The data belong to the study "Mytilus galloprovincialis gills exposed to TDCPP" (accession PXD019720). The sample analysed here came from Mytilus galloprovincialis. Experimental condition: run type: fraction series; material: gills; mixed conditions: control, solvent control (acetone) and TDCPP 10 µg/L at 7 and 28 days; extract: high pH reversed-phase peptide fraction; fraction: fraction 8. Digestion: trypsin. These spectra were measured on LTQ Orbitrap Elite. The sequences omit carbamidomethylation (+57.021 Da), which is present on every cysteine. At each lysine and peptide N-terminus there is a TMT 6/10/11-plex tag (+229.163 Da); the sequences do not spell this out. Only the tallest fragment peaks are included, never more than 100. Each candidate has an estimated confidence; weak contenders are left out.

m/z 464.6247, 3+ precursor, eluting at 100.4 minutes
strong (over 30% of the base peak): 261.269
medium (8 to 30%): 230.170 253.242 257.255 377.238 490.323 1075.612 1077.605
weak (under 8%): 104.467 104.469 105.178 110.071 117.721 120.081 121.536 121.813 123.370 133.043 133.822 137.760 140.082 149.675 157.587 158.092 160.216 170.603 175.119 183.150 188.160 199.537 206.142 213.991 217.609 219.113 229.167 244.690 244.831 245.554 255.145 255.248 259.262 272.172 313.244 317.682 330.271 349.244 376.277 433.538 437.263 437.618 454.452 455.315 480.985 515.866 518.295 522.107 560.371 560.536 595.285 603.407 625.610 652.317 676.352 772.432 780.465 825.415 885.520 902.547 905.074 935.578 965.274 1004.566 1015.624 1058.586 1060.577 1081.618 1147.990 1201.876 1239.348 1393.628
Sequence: FIICKPR
Conf.: 0.95
Mods: only the fixed ones
Precursor mass error: -0.1 ppm
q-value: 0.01
Annotated peaks:
mz,ion
120.081,Imm-F
133.043,Imm-C(cam)
158.092,y1-NH3
175.119,y1
230.170,intact tag
255.145,y2-NH3
272.172,y2
349.244,a1
377.238,b1
490.323,b2
603.407,b3
772.432,y4-NH3
885.520,y5-NH3
902.547,y5
1015.624,y6